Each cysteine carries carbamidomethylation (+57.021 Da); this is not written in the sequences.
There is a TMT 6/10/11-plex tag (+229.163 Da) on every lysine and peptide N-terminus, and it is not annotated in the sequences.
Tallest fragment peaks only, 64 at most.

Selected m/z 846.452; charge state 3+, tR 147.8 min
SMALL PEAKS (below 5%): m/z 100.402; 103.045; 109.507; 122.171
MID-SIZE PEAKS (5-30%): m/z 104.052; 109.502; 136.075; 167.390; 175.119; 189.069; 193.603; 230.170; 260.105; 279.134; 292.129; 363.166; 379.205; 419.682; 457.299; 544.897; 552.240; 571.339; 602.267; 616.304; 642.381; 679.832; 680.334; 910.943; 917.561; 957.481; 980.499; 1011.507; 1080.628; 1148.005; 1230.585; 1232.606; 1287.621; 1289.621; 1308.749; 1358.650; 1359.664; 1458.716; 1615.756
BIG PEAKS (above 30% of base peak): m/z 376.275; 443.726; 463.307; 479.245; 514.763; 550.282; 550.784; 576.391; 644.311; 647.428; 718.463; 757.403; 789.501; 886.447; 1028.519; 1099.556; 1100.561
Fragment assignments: 104.052 = immonium M, 136.075 = immonium Y, 189.069 = internal MG, 230.170 = intact tag, 260.105 = internal AMG, 292.129 = internal YQ, 363.166 = internal YQA, 376.275 = y1, 457.299 = b2, 463.307 = y2, 571.339 = b3, 576.391 = y3, 642.381 = b4, 647.428 = y4, 718.463 = y5, 757.403 = b5, 789.501 = y6, 886.447 = b6, 917.561 = y7, 957.481 = b7, 1028.519 = b8, 1080.628 = y8, 1099.556 = b9, 1100.561 = b9 13C, 1287.621 = b11, 1358.650 = b12
ID: NINADEAAAMGAVYQAAALSK, probability 99%
Modifications: only the fixed ones | Elemental formula: C104[13C]8H183N27[15N]2O35S | Share of listed intensity explained: 54% | Bonds covered: 18 of 20 | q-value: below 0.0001 | Source protein: Hypoxia up-regulated protein 1 (HYOU1, A0ABI7ZPE1) | Position in protein: 408-428

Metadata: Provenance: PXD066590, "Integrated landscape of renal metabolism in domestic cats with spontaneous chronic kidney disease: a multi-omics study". The analysed material came from Felis catus. Cleaved with trypsin. Instrument used: Orbitrap Fusion Lumos.